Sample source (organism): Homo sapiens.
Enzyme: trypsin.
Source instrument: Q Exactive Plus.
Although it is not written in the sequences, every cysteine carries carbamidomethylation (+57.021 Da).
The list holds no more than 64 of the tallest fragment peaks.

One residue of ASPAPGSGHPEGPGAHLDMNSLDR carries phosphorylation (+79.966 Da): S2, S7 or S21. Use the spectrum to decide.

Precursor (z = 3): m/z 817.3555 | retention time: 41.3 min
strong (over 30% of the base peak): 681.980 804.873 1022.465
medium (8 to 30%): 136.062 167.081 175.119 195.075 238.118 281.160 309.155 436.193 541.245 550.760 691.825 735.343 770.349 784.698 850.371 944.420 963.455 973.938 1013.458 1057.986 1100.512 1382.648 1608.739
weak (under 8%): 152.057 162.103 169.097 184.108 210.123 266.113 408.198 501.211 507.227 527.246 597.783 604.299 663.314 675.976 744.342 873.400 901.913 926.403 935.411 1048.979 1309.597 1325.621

With the modification on S2 there is a fit to y19++ at 973.938, y20++ at 1022.465 and y21++ at 1057.986; with it on S7 there is not. Fits S2, not S21: y15++ at 804.873, y20++ at 1022.465 and y15 at 1608.739. With the modification at S2, the peptide reads AS[Phospho]PAPGSGHPEGPGAHLDMNSLDR.

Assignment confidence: 99%
Peak assignments: y1 (175.12), y5 (604.30), y6 (735.34), y7 (850.37), y8 (963.46), y9 (1100.51), y9++ (550.76), y12 (1325.62), y12++ (663.31), y13 (1382.65), y13++ (691.83), y15 (1608.74), y15++ (804.87), y16++ (873.40), y17++ (901.91), y19++ (973.94), y20++ (1022.47), y21++ (1057.99), y20-H2O++ (1013.46), y21-H2O++ (1048.98), b3-H3PO4 (238.12), b4-H3PO4 (309.16), b9-H3PO4 (744.34), prec-H3PO4+++ (784.70), internal PA (169.10), internal PGSGH (436.19)